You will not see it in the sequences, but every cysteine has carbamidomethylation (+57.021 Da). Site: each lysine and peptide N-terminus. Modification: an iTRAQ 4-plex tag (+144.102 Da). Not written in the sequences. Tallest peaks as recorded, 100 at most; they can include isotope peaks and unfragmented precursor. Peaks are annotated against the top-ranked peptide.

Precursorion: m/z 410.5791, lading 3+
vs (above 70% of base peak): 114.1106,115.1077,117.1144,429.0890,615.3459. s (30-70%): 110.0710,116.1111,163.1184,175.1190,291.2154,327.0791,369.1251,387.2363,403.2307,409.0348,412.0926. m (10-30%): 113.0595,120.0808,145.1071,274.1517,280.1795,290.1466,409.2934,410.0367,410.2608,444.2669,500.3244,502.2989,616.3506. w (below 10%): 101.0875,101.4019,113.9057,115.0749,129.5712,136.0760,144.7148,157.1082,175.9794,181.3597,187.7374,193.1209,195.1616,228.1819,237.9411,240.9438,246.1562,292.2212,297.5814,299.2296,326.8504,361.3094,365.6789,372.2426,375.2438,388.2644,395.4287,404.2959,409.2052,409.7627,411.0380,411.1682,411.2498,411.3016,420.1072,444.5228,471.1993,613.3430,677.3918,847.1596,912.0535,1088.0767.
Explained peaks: y1 +R = 175.1190 | y2 +D = 290.1466 | y3 +L = 403.2307 | y4 +V = 502.2989 | b1 +E = 274.1517 | b2 +I = 387.2363 | b3 +I = 500.3244 | b4 +D = 615.3459 | y1-18 = 157.1082 | a1 = 246.1562 | tag reporter = 114.1106 | tag reporter = 115.1077 | tag reporter = 116.1111 | tag reporter = 117.1144 | b4 isotope = 616.3506
Best match: EIIDLVLDR - 99%
Modifications: only the fixed ones
Chemical formula: C52[13C]3H96N13[15N]O17
Calculated monoisotopic mass: 1228.7149 Da
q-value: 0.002
Residues the ladder does not order: none

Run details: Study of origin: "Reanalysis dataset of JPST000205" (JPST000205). Species: Homo sapiens. Sample details: strain: HCT116; material: cells; health: colorectal cancer; itraq mix: metastatic clone (116, 117) vs non-metastatic parent clone (114, 115). Digest: trypsin. Instrument for these spectra: LTQ Orbitrap Velos.